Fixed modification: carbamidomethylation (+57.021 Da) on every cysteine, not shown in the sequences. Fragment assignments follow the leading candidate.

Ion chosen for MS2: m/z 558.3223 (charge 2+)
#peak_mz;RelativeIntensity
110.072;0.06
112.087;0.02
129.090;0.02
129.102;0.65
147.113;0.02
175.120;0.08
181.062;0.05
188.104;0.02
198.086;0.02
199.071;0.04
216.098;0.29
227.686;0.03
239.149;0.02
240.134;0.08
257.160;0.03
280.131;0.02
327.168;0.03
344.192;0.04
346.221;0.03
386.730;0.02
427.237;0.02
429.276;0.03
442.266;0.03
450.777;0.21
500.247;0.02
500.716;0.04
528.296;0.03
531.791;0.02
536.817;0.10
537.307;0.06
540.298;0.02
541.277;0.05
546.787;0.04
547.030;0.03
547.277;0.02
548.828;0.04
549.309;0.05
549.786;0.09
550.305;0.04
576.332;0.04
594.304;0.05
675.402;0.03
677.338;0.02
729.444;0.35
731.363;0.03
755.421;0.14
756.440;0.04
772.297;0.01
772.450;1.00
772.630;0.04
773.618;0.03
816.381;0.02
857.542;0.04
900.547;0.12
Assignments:
| m/z | ion |
|---|---|
| 175.120 | y1 |
| 346.221 | y2 |
| 576.332 | y4 |
| 675.402 | y5 |
| 772.450 | y6 |
| 386.730 | y6++ |
| 900.547 | y7 |
| 450.777 | y7++ |
| 216.098 | b2 |
| 344.192 | b3 |
| 755.421 | y6-NH3 |
| 442.266 | y7-NH3++ |
| 198.086 | b2-H2O |
| 199.071 | b2-NH3 |
| 327.168 | b3-NH3 |
| 188.104 | a2 |
| 257.160 | int(QK) |
| 427.237 | int(PVMV) |
| 112.087 | immonium R-NH3 |
Top hit: SQKPVMVK[Carbamyl]R [90%]
Elemental formula: C47H86N16O13S; Monoisotopic mass: 1114.6281 Da; Mass error: +1.7 ppm; Matched intensity: 49%; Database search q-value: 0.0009; Protein match: Large ribosomal subunit protein eL28 (RPL28, P46779); Residues: 120-128; Organism: Homo sapiens; Precursor neutral mass: 1114.630 Da; Order not fixed by the main ion series: S1-Q2, M6-V7

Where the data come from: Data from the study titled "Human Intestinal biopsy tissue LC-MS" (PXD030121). Sampled organism(s): Homo sapiens. Recorded for this sample: material: colon biopsy tissue; clinical group: severe ulcerative colitis; treatment: none (no infliximab history). The proteins were cleaved with trypsin. The spectra come from Orbitrap Exploris 480, and fragmentation was by HCD.